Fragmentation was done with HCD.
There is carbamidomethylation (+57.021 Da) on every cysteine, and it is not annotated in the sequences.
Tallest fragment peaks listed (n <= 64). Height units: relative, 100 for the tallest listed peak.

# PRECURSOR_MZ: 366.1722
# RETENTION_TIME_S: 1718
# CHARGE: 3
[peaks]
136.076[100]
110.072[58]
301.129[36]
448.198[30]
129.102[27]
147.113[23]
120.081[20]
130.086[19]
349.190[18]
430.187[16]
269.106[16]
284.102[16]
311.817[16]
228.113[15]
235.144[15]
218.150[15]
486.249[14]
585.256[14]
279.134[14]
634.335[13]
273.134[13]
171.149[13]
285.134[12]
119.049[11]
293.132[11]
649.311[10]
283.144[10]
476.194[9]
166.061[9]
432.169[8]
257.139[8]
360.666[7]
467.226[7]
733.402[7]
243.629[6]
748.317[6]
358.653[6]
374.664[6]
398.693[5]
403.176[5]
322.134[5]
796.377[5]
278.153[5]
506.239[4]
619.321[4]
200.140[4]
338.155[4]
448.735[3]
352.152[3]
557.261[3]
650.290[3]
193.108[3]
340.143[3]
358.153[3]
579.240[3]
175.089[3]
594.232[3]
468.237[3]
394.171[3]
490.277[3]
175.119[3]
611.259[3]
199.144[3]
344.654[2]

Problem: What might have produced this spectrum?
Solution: YHFYHMAK - high, 99%

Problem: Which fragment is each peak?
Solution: 136.076 is Imm-Y; 110.072 is Imm-H; 301.129 is b2; 448.198 is b3; 129.102 is y1-H2O; 147.113 is y1; 120.081 is Imm-F; 130.086 is y1-NH3; 349.190 is y3; 430.187 is b3-H2O; 269.106 is internal HM; 311.817 is y7+++; 218.150 is y2; 486.249 is y4; 585.256 is internal HFYH; 273.134 is a2; 285.134 is internal HF; 649.311 is y5; 432.169 is internal YHM; 257.139 is internal HF-CO; 467.226 is y7++; 243.629 is y4++; 748.317 is b5; 374.664 is b5++; 398.693 is y6++; 796.377 is y6; 200.140 is y2-H2O; 340.143 is internal HMA; 579.240 is internal FYHM; 468.237 is y4-H2O; 611.259 is b4